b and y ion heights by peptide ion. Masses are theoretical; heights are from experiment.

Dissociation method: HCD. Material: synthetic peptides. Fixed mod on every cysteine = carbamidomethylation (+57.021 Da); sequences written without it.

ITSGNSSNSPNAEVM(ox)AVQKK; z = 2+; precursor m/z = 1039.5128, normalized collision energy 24
[275.208,0.24] <y2>;[403.266,0.49] <y3>;
[502.335,0.19] <y4>;[560.267,0.16] <b6>;
[573.372,0.32] <y5>;[720.407,0.16] <y6>;
[759.883,0.14] <y14^2>;[761.342,0.14] <b8>;
[803.399,0.14] <y15^2>;[819.476,0.22] <y7>;
[848.374,0.38] <b9>;[860.420,0.16] <y16^2>;
[888.931,0.27] <y17^2>;[932.447,1.00] <y18^2>;
[948.518,0.24] <y8>;[982.971,0.32] <y19^2>;
[1230.651,0.97] <y11>;[1259.550,0.14] <b13>;
[1317.683,0.32] <y12>;[1431.726,0.24] <y13>;
[1605.790,0.14] <y15>;[1675.759,0.11] <b17>

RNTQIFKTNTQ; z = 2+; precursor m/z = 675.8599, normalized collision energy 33
[147.076,0.36] <y1>;[248.124,0.51] <y2>;
[271.151,0.09] <b2>;[362.167,0.06] <y3>;
[372.199,0.07] <b3>;[463.215,0.09] <y4>;
[495.280,0.22] <b8^2>;[500.258,0.28] <b4>;
[552.301,0.26] <b9^2>;[591.310,0.18] <y5>;
[602.825,0.20] <b10^2>;[613.342,0.75] <b5>;
[738.378,0.12] <y6>;[760.410,1.00] <b6>;
[888.505,0.81] <b7>;[989.553,0.18] <b8>;
[1103.596,0.18] <b9>

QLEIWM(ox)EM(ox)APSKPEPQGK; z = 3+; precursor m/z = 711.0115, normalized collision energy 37
[147.113,0.19] <y1>;[204.134,0.28] <y2>;
[242.150,0.19] <b2>;[332.193,0.09] <y3>;
[371.193,0.19] <b3>;[429.246,1.00] <y4>;
[484.264,0.15] <y9^2>;[558.288,0.06] <y5>;
[593.300,0.03] <y11^2>;[655.341,0.86] <y6>;
[657.822,0.05] <y12^2>;[731.339,0.10] <y13^2>;
[783.436,0.10] <y7>;[824.379,0.04] <y14^2>;
[870.468,0.10] <y8>;[967.521,0.76] <y9>;
[1038.558,0.21] <y10>;[1185.593,0.08] <y11>;
[1314.636,0.10] <y12>

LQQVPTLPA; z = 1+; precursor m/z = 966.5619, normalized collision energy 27
[187.108,0.20] <y2>;[242.150,0.18] <b2>;
[300.192,0.10] <y3>;[370.208,0.65] <b3>;
[469.277,0.48] <b4>;[498.292,1.00] <y5>;
[566.330,0.04] <b5>;[597.361,0.08] <y6>;
[667.377,0.09] <b6>;[725.419,0.01] <y7>;
[780.461,0.74] <b7>

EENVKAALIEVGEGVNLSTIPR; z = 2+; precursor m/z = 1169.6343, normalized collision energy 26
[272.172,0.50] <y2>;[373.135,0.33] <b3>;
[472.204,0.33] <b4>;[671.336,0.33] <b6>;
[742.373,0.33] <b7>;[800.462,0.17] <y7>;
[855.457,0.33] <b8>;[934.036,0.17] <y18^2>;
[956.552,0.33] <y9>;[968.541,0.50] <b9>;
[1097.584,0.17] <b10>;[1142.616,1.00] <y11>;
[1196.652,0.33] <b11>;[1241.685,0.33] <y12>;
[1370.727,0.83] <y13>;[1483.812,0.67] <y14>;
[1596.896,0.33] <y15>;[1667.933,0.33] <y16>;
[1738.970,0.50] <y17>

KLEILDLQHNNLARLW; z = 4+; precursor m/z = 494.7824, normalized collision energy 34
[205.097,0.07] <y1>;[242.186,0.09] <b2>;
[318.181,0.06] <y2>;[329.705,0.01] <y5^2>;
[371.229,0.19] <b3>;[474.282,0.23] <y3>;
[484.313,0.77] <b4>;[512.278,0.29] <y8^2>;
[545.319,1.00] <y4>;[545.816,0.04] <b9^2>;
[553.649,0.02] <b14^3>;[576.307,0.04] <y9^2>;
[597.397,0.08] <b5>;[602.838,0.14] <b10^2>;
[632.849,0.12] <y10^2>;[658.404,0.10] <y5>;
[659.859,0.27] <b11^2>;[690.363,0.39] <y11^2>;
[712.424,0.19] <b6>;[746.905,0.03] <y12^2>;
[772.446,0.09] <y6>;[825.508,0.01] <b7>;
[886.489,0.21] <y7>;[953.567,0.05] <b8>;
[1023.548,0.11] <y8>

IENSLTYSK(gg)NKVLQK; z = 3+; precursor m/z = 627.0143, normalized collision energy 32
[147.113,0.26] <y1>;[243.134,0.94] <b2>;
[275.171,0.35] <y2>;[357.177,0.13] <b3>;
[388.255,0.49] <y3>;[444.209,0.14] <b4>;
[486.303,0.06] <y7^2>;[487.324,0.23] <y4>;
[529.819,0.23] <y8^2>;[557.293,0.02] <b5>;
[611.351,0.43] <y9^2>;[615.419,0.16] <y5>;
[661.875,0.80] <y10^2>;[718.417,0.40] <y11^2>;
[729.462,0.28] <y6>;[761.933,0.55] <y12^2>;
[818.954,1.00] <y13^2>;[883.476,0.70] <y14^2>;
[908.436,0.02] <b8>;[971.600,0.20] <y7>;
[1058.632,0.54] <y8>;[1150.574,0.02] <b9>;
[1221.695,0.41] <y9>;[1322.743,0.42] <y10>;
[1435.827,0.05] <y11>;[1491.780,0.05] <b12>

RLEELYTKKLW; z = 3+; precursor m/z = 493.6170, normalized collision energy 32
[205.097,0.24] <y1>;[270.192,0.05] <b2>;
[318.181,0.07] <y2>;[338.213,0.09] <y5^2>;
[399.235,0.23] <b3>;[419.745,0.12] <y6^2>;
[446.276,0.14] <y3>;[453.240,0.02] <b7^2>;
[476.287,0.03] <y7^2>;[528.278,1.00] <b4>;
[574.371,0.14] <y4>;[581.335,0.13] <b9^2>;
[637.877,0.23] <b10^2>;[641.362,0.65] <b5>;
[675.419,0.25] <y5>;[804.425,0.16] <b6>;
[838.482,0.12] <y6>;[905.473,0.08] <b7>;
[1033.568,0.10] <b8>

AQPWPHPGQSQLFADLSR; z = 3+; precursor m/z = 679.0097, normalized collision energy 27
[175.119,0.02] <y1>;[200.103,0.17] <b2>;
[375.235,0.01] <y3>;[490.262,0.03] <y4>;
[561.299,0.05] <y5>;[659.841,0.12] <y12^2>;
[708.367,0.07] <y6>;[728.371,0.04] <y13^2>;
[776.897,0.45] <y14^2>;[821.452,0.04] <y7>;
[869.937,0.04] <y15^2>;[918.463,1.00] <y16^2>;
[1318.675,0.11] <y12>

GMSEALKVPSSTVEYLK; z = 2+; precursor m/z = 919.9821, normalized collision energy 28
[147.113,0.04] <y1>;[260.197,0.04] <y2>;
[423.260,0.09] <y3>;[476.181,0.13] <b5>;
[552.303,0.09] <y4>;[589.265,0.22] <b6>;
[708.856,0.09] <b14^2>;[717.360,0.09] <b7>;
[816.428,0.74] <b8>;[825.951,0.04] <y15^2>;
[1023.536,1.00] <y9>;[1122.604,0.43] <y10>;
[1250.699,0.22] <y11>;[1363.783,0.04] <y12>;
[1416.704,0.04] <b14>

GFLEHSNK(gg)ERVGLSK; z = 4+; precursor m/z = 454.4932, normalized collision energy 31
[147.113,0.14] <y1>;[205.097,0.15] <b2>;
[234.145,0.10] <y2>;[318.181,0.01] <b3>;
[330.214,0.02] <y6^2>;[347.229,0.01] <y3>;
[394.735,0.02] <y7^2>;[404.250,0.03] <y4>;
[456.916,0.81] <y11^3>;[499.930,0.24] <y12^3>;
[515.804,0.04] <y8^2>;[537.625,1.00] <y13^3>;
[572.825,0.10] <y9^2>;[586.648,0.04] <y14^3>;
[616.341,0.56] <y10^2>;[659.420,0.02] <y6>;
[684.871,0.60] <y11^2>;[706.357,0.02] <b11^2>;
[749.392,0.14] <y12^2>;[788.462,0.02] <y7>;
[1144.643,0.02] <y9>;[1231.675,0.02] <y10>

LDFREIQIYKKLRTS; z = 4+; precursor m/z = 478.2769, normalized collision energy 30
[106.050,0.02] <y1>;[229.118,0.05] <b2>;
[363.199,0.01] <y3>;[366.740,0.02] <y6^2>;
[448.272,0.05] <y7^2>;[476.283,0.05] <y4>;
[478.942,0.01] <b11^3>;[504.814,0.04] <y8^2>;
[512.307,0.02] <y12^3>;[561.330,0.56] <y13^3>;
[568.843,0.04] <y9^2>;[599.672,1.00] <y14^3>;
[604.378,0.11] <y5>;[661.330,0.04] <b5>;
[689.906,0.01] <y11^2>;[732.473,0.05] <y6>;
[774.414,0.02] <b6>;[895.536,0.03] <y7>;
[902.473,0.03] <b7>